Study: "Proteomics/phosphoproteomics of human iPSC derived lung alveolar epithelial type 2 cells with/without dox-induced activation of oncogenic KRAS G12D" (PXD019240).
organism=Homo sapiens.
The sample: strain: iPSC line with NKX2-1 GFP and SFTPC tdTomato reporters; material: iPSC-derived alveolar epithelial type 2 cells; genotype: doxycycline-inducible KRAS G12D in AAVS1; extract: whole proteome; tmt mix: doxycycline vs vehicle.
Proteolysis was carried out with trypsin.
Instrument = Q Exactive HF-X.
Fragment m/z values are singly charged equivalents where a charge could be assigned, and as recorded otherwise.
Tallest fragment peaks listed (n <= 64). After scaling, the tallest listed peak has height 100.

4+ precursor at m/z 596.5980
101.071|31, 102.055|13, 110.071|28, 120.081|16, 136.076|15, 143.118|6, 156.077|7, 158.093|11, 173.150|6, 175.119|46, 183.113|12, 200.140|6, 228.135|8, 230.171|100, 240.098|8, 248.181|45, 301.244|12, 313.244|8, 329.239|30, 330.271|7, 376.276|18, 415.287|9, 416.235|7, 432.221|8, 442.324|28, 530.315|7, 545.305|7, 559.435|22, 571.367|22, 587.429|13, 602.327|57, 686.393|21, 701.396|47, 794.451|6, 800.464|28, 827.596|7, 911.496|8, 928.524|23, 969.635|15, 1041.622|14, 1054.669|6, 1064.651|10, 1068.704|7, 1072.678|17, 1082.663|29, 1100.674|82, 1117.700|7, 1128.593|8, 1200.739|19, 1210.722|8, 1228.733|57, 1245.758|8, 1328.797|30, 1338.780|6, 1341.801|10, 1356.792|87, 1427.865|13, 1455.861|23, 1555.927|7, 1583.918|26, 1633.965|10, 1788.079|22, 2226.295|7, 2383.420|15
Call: (tmt)-VLEDGK(tmt)QQVQVVGLQER, probability 99%
Molecular formula: C98[13C]8H181N27[15N]2O32
Theoretical neutral mass: 2382.3637 Da
Intensity explained: 72%
Cleavages seen: 14 of 16
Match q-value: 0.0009
Protein's organism: Homo sapiens
Order taken from the database: G5-K6, Q15-E16
Fragment matches: 101.071: imm(Q); 102.055: imm(E); 158.093: y1-NH3; 175.119: y1; 200.140: internal QV-CO; 228.135: internal QV; 230.171: cleaved tag; 301.244: a1; 329.239: b1; 415.287: internal GK(tmt); 432.221: y3; 442.324: b2; 530.315: internal DGK(tmt); 545.305: y4; 571.367: b3; 602.327: y5; 686.393: b4; 701.396: y6; 800.464: y7; 911.496: y8-NH3; 928.524: y8; 1072.678: a6; 1082.663: b6-H2O; 1100.674: b6; 1200.739: a7; 1210.722: b7-H2O; 1228.733: b7; 1328.797: a8; 1338.780: b8-H2O; 1356.792: b8; 1427.865: a9; 1455.861: b9; 1555.927: a10; 1583.918: b10